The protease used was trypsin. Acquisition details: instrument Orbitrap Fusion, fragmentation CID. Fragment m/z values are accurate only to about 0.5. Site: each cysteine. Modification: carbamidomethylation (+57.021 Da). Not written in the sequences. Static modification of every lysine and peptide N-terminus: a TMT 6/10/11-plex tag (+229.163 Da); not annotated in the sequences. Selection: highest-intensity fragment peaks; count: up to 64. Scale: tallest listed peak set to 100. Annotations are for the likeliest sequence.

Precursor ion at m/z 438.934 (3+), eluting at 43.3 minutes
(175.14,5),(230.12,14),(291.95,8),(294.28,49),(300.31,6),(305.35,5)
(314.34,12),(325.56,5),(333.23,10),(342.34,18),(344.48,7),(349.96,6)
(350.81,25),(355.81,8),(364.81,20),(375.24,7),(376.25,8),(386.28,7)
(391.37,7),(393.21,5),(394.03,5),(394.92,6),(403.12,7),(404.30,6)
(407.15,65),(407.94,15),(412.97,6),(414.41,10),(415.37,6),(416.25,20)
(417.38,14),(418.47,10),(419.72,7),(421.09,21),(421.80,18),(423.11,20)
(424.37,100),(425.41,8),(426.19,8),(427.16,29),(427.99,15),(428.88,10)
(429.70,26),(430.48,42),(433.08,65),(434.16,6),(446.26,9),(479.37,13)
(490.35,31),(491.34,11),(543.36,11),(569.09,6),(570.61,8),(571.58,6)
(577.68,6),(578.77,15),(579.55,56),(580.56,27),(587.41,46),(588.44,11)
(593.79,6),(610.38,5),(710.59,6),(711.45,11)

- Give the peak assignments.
  376.25,y1 +K
490.35,y3 +GG
587.41,y4 +P
294.28,y4++
386.28,b1 +R
314.34,b4++ +GPS
364.81,b5++ +T
416.25,y2-NH3
355.81,b5-H2O++
491.34,y3 iso1
588.44,y4 iso1

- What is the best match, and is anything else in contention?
  1. RGPSTPGGK: high

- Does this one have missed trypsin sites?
  The peptide has 1, after R1.

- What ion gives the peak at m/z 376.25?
  m/z 376.25 corresponds to y1, i.e. the last residue (K), charge 1+.